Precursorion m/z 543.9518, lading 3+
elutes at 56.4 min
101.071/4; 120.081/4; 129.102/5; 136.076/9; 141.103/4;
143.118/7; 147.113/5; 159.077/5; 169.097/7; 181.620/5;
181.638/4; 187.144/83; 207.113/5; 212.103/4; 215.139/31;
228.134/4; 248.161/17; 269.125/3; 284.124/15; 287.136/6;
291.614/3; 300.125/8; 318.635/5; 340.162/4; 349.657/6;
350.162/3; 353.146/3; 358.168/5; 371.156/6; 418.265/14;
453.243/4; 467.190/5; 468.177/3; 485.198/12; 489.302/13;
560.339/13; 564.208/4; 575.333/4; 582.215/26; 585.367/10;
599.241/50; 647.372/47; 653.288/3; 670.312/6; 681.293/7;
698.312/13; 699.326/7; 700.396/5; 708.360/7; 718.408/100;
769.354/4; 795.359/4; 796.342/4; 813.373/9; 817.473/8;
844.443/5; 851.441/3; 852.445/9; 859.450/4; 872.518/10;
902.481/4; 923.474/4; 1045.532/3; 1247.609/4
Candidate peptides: {"TLPADSNNVASAAGITK": "very strong"}
Modifications: none; Chemical formula: C68H116N20O26; Monoisotopic mass: 1628.8370 Da; Mass error: -2.1 ppm; Matched intensity: 69%; Order not fixed by the main ion series: T1-L2, P3-A4, D5-N7, G14-I15
Fragment matches: y1-H2O (129.102); PA-CO internal (141.103); y1 (147.113); AS internal (159.077); PA internal (169.097); a2 (187.144); b2 (215.139); y2 (248.161); PAD internal (284.124); SAAG internal (287.136); PADS internal (371.156); y4 (418.265); PADSN internal (485.198); y5 (489.302); y6 (560.339); PADSNN internal (599.241); y7 (647.372); b7 (699.326); y8-H2O (700.396); y15++ (708.360); y8 (718.408); b8-H2O (795.359); b8-NH3 (796.342); b8 (813.373); y9 (817.473); y13 (1247.609)

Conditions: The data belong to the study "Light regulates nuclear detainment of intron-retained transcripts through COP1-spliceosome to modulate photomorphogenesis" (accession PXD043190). The sample derives from Arabidopsis thaliana. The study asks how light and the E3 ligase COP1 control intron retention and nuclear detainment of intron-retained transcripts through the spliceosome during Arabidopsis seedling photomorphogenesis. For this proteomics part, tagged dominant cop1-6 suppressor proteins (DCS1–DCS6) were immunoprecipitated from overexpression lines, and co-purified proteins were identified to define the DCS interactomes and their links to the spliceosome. Experimental condition: genotype: DCS3 overexpression (HA tag); treatment: immunoprecipitation bait DCS3 (HA tag). Cleaved with trypsin. Measured on Orbitrap Fusion (HCD).